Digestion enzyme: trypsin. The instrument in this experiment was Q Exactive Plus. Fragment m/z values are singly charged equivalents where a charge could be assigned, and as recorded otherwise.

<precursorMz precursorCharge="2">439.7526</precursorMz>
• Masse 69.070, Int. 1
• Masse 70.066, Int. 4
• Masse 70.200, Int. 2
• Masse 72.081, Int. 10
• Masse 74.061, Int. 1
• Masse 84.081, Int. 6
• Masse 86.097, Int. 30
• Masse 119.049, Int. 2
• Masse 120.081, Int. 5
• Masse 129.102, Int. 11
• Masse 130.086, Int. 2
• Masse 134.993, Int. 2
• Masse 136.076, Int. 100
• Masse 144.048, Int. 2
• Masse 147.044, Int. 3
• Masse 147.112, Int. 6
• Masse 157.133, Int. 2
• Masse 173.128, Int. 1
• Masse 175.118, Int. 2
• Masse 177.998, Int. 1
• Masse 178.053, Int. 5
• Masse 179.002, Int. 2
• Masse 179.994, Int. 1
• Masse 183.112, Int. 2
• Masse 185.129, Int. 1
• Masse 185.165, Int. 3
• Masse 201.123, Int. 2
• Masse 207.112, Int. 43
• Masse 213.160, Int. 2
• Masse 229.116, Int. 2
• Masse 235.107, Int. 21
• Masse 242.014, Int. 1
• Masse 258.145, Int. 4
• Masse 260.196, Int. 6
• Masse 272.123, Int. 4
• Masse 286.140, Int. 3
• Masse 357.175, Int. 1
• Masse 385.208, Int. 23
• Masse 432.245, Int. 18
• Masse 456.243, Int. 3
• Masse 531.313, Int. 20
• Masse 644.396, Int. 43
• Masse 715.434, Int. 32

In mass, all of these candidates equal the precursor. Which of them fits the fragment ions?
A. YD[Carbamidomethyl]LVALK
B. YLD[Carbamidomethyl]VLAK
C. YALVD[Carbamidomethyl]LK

The peptide is YALVD[Carbamidomethyl]LK (C). Matched ions (b and y): 3 for A, 2 for B and 7 for C.

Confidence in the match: 0.90
Identified fragments: 147.11 (y1) | 260.20 (y2) | 432.25 (y3) | 531.31 (y4) | 644.40 (y5) | 715.43 (y6) | 235.11 (b2) | 129.10 (y1-H2O) | 130.09 (y1-NH3) | 207.11 (a2) | 157.13 (AL-CO internal) | 185.13 (AL internal) | 185.17 (LV-CO internal) | 213.16 (LV internal) | 258.15 (D[Carbamidomethyl]L-CO internal) | 272.12 (VD[Carbamidomethyl] internal) | 286.14 (D[Carbamidomethyl]L internal) | 385.21 (LVD[Carbamidomethyl] internal) | 456.24 (ALVD[Carbamidomethyl] internal) | 72.08 (immonium V) | 84.08 (immonium K-NH3) | 86.10 (immonium L/I) | 136.08 (immonium Y)